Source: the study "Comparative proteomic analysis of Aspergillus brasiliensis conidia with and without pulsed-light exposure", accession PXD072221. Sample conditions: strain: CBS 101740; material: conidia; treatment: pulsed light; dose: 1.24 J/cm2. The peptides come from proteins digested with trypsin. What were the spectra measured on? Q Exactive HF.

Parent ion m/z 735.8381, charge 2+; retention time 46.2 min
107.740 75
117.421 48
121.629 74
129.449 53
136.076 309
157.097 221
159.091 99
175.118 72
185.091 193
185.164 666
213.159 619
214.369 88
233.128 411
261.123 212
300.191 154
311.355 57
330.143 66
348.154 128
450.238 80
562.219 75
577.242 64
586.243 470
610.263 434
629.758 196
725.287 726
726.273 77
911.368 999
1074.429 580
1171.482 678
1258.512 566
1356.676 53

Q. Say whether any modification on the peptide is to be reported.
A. Yes. Mods: carbamidomethylation on C8.

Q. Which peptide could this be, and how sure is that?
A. LVSPYWDC(+57.02)TSSR (99%)

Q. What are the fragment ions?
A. 136.076 immonium Y; 157.097 int. SP-CO; 159.091 immonium W; 175.118 y1; 185.091 int. SP; 185.164 a2; 213.159 b2; 233.128 int. PY-CO; 261.123 int. PY; 300.191 b3; 330.143 int. SPY-H2O; 348.154 int. SPY; 577.242 y9-H2O(2+); 586.243 y9(2+); 610.263 y5; 629.758 y10(2+); 725.287 y6; 911.368 y7; 1074.429 y8; 1171.482 y9; 1258.512 y10

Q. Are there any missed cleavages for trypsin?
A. Count: 0.

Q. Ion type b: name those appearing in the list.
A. b2 and b3.